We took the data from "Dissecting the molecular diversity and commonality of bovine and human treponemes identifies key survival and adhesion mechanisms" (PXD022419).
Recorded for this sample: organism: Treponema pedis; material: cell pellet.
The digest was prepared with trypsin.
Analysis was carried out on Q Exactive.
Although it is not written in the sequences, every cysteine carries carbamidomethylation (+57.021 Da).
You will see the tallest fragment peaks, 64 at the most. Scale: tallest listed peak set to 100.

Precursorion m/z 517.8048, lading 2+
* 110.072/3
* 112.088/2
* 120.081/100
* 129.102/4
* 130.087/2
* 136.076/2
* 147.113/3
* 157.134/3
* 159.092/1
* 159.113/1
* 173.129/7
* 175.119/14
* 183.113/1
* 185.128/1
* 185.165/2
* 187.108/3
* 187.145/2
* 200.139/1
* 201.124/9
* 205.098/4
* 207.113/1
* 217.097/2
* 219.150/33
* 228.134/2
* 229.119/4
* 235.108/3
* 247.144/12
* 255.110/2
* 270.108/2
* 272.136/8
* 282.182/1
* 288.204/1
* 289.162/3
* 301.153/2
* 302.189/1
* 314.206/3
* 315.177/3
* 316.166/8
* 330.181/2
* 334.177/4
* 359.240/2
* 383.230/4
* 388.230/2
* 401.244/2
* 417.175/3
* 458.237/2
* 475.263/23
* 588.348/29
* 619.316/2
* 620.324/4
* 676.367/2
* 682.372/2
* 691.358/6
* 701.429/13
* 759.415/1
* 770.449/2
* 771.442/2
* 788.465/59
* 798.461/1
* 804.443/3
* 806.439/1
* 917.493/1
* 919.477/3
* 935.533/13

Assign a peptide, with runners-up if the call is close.
VFSLLSVNR 99%

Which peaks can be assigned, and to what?
imm(R-NH3) (112.088), imm(F) (120.081), int(SV-CO) (159.113), int(SL-CO) (173.129), y1 (175.119), int(SL-H2O) (183.113), int(SV) (187.108), int(SL) (201.124), int(FS-CO) (207.113), int(FS-H2O) (217.097), a2 (219.150), int(FS) (235.108), b2 (247.144), y2-NH3 (272.136), y2 (289.162), int(SVN) (301.153), int(SLL) (314.206), b3-H2O (316.166), b3 (334.177), y3 (388.230), y4-NH3 (458.237), y4 (475.263), y5 (588.348), y6 (701.429), y7-H2O (770.449), y7-NH3 (771.442), y7 (788.465), y8 (935.533)

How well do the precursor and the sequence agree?
The mass error is +2.9 ppm, as the calculated m/z is 517.8033.

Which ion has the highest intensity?
The signal at m/z 120.081 is annotated imm(F): the immonium ion of phenylalanine.

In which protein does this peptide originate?
Ribosome-binding factor A (rbfA, S5ZQJ4, Treponema pedis), residues 31 to 39.